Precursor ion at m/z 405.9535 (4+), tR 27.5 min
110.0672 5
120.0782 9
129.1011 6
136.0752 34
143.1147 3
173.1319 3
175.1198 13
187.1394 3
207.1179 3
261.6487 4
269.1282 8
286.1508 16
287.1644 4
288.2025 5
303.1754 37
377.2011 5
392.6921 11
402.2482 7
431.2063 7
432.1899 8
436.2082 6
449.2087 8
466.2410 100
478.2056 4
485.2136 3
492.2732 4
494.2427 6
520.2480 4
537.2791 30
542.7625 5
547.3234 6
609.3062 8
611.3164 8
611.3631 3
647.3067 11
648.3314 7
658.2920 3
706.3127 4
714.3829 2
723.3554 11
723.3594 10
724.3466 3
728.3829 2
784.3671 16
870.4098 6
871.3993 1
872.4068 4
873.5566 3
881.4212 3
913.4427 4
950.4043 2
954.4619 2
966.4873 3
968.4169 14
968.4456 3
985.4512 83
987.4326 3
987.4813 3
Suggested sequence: NSHRIDFDVAYQR
Confidence in the match: almost certain, 99%
Modifications: none
Chemical formula: C70H105N23O22
Calculated monoisotopic mass: 1619.7805 Da
Intensity explained: 59%
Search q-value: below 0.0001
Order not fixed by the main ion series: N1-D6, F7-D8
Ions assigned: y3 466.2410, b8 985.4512, y2 303.1754, imm(Y) 136.0752, y4 537.2791, y2-NH3 286.1508, b8-NH3 968.4169, y1 175.1198, b6 723.3554, b9++ 542.7625, y4-NH3 520.2480, y7-NH3 881.4212

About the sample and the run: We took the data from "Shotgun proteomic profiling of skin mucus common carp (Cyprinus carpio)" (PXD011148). Derived from Cyprinus carpio. Digest: trypsin. Data were collected on TripleTOF 5600.